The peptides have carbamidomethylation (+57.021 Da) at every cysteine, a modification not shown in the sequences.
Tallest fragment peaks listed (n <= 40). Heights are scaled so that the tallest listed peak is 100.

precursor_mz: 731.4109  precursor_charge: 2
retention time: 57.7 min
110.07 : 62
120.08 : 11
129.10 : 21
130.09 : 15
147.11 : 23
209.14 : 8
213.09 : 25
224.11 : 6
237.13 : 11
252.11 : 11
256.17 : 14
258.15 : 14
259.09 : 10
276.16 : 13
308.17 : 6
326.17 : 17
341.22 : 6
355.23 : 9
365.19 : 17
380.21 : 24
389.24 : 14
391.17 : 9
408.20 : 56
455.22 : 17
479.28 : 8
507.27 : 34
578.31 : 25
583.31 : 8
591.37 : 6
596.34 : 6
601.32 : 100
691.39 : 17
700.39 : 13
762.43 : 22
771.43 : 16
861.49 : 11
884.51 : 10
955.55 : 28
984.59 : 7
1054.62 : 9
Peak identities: {"y(1) +K": 147.11, "y(2) +E": 276.16, "y(3) +L": 389.24, "y(5) +PD": 601.32, "y(6) +V": 700.39, "y(7) +A": 771.43, "y(8) +I": 884.51, "y(9) +A": 955.55, "y(10) +V": 1054.62, "y(11)++ +H": 596.34, "b(3) +(carb)-LNH": 408.20, "b(4) +V": 507.27, "b(5) +A": 578.31, "b(6) +I": 691.39, "b(7) +A": 762.43, "b(8) +V": 861.49, "y(1)-NH3": 130.09, "y(2)-H2O": 258.15, "y(5)-H2O": 583.31, "b(3)-NH3": 391.17, "a(1)": 129.10, "a(3)": 380.21, "a(4)": 479.28, "internal HV-CO": 209.14, "internal PD": 213.09, "internal NH-CO": 224.11, "internal HV": 237.13, "internal NH": 252.11, "internal AIA": 256.17, "internal HVA": 308.17, "internal PDL": 326.17, "internal VAIA": 355.23, "internal PDLE": 455.22, "imm(H)": 110.07}
Proposed peptides:
1. (carb)-LNHVAIAVPDLEK	confident
Modifications: carbamylation on the N-terminus; Calculated monoisotopic mass: 1460.7987 Da; Matched intensity: 92%; Protein match: Methylmalonyl-CoA epimerase, mitochondrial (MCEE, Q96PE7); Species: Homo sapiens; Order taken from the database: L1-N2, P9-D10

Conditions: Organism of origin: Homo sapiens. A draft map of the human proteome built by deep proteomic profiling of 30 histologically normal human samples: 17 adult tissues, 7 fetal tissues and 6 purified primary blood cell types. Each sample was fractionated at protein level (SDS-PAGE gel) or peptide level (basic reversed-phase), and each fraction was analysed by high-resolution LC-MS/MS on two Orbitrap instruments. Conditions of this sample: clinical group: histologically normal; time: adult; material: kidney; extract: basic reversed-phase peptide fractionation; method: basic reversed-phase fractionation, LTQ Orbitrap Velos; fraction: 18. Proteolysis: trypsin. Fragmentation = HCD.